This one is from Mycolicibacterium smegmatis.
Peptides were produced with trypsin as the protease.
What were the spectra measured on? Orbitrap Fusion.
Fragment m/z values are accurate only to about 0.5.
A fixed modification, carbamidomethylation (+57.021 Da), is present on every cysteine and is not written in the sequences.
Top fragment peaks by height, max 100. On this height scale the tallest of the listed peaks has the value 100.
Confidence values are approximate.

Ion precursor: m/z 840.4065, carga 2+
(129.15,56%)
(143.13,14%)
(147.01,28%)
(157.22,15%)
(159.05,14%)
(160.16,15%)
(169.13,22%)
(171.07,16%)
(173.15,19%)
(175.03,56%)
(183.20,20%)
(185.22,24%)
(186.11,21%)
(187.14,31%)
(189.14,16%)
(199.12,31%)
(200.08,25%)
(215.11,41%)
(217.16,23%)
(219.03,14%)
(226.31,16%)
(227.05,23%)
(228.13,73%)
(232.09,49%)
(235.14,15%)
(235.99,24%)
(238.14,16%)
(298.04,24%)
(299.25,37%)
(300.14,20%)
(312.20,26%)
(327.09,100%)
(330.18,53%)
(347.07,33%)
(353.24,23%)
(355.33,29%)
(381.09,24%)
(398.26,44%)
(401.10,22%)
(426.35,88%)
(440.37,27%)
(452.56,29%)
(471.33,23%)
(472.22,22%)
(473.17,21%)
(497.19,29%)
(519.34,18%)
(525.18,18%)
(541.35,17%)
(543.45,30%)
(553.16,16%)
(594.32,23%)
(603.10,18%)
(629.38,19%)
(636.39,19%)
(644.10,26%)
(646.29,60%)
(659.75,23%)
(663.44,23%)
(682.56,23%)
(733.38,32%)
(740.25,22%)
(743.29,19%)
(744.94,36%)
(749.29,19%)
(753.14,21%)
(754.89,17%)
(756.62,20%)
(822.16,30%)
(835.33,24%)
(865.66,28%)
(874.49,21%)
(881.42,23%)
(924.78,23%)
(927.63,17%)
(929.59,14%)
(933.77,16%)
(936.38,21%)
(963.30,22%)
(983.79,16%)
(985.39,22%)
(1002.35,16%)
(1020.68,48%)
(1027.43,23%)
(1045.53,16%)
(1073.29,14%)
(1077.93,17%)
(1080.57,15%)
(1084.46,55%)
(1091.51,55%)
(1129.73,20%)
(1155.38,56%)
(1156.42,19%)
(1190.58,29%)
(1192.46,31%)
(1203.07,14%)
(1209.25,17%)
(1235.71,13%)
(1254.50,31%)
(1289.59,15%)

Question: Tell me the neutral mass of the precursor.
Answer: 1678.798 Da, calculated as (m/z − 1.00728) × 2.

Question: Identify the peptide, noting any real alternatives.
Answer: AGVVVVAGM(+15.99)FSPSDDGR
Est. probability: 0.99

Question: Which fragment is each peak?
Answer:
- y1, 175.03
- y2, 232.09
- y3, 347.07
- y6, 646.29
- y7, 733.38
- y9, 1027.43
- y10, 1084.46
- y11, 1155.38
- y12, 1254.50
- b2, 129.15
- b3, 228.13
- b4, 327.09
- b5, 426.35
- b6, 525.18
- a5, 398.26
- y11 isotope, 1156.42

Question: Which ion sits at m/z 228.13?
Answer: At m/z 228.13 the ion is b3, which denotes the first 3 residues (AGV), charge 1+.

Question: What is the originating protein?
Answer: Hydrolase, carbon-nitrogen family protein (MSMEG_0924, A0QQY9), residues 73 to 89; it is shared, with other genes numbering 1.

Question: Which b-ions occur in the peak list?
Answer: b2, b3, b4, b5 and b6.

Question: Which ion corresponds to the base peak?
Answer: That's b4 at m/z 327.09, in other words the first 4 residues (AGVV), charge 1+.